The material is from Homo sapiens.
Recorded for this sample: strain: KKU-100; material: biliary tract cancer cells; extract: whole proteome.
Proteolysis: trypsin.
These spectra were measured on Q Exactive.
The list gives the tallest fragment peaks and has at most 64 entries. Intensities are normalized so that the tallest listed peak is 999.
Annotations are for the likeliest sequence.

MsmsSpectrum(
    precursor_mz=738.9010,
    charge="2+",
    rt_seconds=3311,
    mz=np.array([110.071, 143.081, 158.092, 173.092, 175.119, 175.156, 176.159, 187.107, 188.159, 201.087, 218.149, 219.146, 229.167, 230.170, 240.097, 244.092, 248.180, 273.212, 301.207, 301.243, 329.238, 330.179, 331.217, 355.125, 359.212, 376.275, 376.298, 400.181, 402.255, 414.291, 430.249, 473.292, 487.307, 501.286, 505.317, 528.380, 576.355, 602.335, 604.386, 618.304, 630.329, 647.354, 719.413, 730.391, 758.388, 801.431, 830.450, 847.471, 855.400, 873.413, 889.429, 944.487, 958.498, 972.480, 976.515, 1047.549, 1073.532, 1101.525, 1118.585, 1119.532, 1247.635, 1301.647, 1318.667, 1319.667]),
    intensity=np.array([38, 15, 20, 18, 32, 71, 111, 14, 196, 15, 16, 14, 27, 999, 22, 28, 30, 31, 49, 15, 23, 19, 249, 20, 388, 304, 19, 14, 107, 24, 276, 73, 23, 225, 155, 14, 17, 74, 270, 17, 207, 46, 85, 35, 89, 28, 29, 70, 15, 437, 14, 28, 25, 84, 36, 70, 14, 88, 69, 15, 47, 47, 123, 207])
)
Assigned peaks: {"y1": 376.275, "y2": 505.317, "y3": 604.386, "y4": 719.413, "y5": 847.471, "y6": 976.515, "y7": 1047.549, "y8": 1118.585, "b1": 359.212, "b2": 430.249, "b3": 501.286, "b4": 630.329, "b5": 758.388, "b6": 873.413, "b7": 972.480, "b8": 1101.525, "y2-H2O": 487.307, "y5-NH3": 830.450, "y6-H2O": 958.498, "b6-H2O": 855.400, "a1": 331.217, "a2": 402.255, "a3": 473.292, "a4": 602.335, "a7": 944.487, "a8": 1073.532, "precursor-NH3^2": 730.391, "int. AA": 143.081, "int. AE-CO": 173.092, "int. AE": 201.087, "int. QD": 244.092, "int. AAEQ": 400.181, "whole tag": 230.170}
Leading candidate: (tmt)-EAAEQDVEK(tmt) (99%)
Modifications: a TMT 6/10/11-plex tag on the N-terminus and a TMT 6/10/11-plex tag on K9 | Formula: C57[13C]8H107N13[15N]2O23 | Intensity explained: 77% | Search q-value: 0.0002 | From protein: Large ribosomal subunit protein eL13 (RPL13, P26373) | Species: Homo sapiens | Measured neutral mass: 1475.787 Da | Residues whose order the peaks leave open: none